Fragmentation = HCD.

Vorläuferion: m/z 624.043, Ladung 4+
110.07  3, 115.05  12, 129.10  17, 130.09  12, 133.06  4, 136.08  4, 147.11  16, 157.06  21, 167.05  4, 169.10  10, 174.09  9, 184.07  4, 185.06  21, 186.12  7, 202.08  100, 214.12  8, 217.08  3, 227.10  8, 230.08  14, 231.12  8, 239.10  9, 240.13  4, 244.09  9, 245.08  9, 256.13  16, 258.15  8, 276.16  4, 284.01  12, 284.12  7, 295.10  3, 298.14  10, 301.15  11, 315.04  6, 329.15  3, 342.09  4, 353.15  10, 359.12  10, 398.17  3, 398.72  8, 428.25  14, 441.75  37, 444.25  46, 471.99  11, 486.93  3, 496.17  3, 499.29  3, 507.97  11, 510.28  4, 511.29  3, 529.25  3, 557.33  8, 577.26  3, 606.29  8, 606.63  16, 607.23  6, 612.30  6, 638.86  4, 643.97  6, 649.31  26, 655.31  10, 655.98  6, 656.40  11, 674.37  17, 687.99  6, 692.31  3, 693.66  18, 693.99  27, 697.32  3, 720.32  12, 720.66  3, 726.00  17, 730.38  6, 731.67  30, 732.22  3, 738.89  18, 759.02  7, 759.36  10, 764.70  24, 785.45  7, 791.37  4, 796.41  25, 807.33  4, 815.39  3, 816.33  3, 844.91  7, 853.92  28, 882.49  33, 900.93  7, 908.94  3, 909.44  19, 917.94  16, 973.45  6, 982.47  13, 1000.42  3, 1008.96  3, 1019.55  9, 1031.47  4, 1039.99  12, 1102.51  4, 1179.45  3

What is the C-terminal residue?
K, lysine.

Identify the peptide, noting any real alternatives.
SNVNDEQDDEAEKHPEVLPAEK
Estimated confidence: confident, 99%

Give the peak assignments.
mz,ion
110.07,immonium H
129.10,y1-H2O
130.09,y1-NH3
147.11,y1
169.10,int. PA
174.09,a2
184.07,b2-H2O
185.06,b2-NH3
186.12,int. NV-CO
202.08,b2
214.12,int. NV
217.08,int. DE-CO
227.10,int. PE
230.08,int. ND
244.09,int. QD
245.08,int. DE
258.15,y2-H2O
276.16,y2
284.12,b3-NH3
298.14,int. PAE
301.15,b3
329.15,int. VND
359.12,int. NDE
398.17,b4-NH3
441.75,y8++
444.25,y4
510.28,y9++
557.33,y5
612.30,y16+++
638.86,y11++
655.31,y17+++
656.40,y6
674.37,y12++
693.66,y18+++
693.99,y18+++ 13C
730.38,y13-NH3++
731.67,y19+++
738.89,y13++
764.70,y20+++
785.45,y7
796.41,y14++
844.91,y15-H2O++
853.92,y15++
882.49,y8
908.94,y16-H2O++
909.44,y16-NH3++
917.94,y16++
973.45,y17-H2O++
982.47,y17++
1019.55,y9
1031.47,y18-NH3++
1039.99,y18++

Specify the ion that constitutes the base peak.
m/z 202.08 represents b2, namely the first 2 residues (SN), charge 1+.

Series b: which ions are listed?
b2 and b3.

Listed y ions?
y1, y2, y4, y5, y6, y7, y8, y9, y11, y12, y13, y14, y15, y16, y17, y18, y19 and y20.

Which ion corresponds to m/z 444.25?
mz=444.25; ion=y4; description=the last 4 residues (PAEK), charge 1+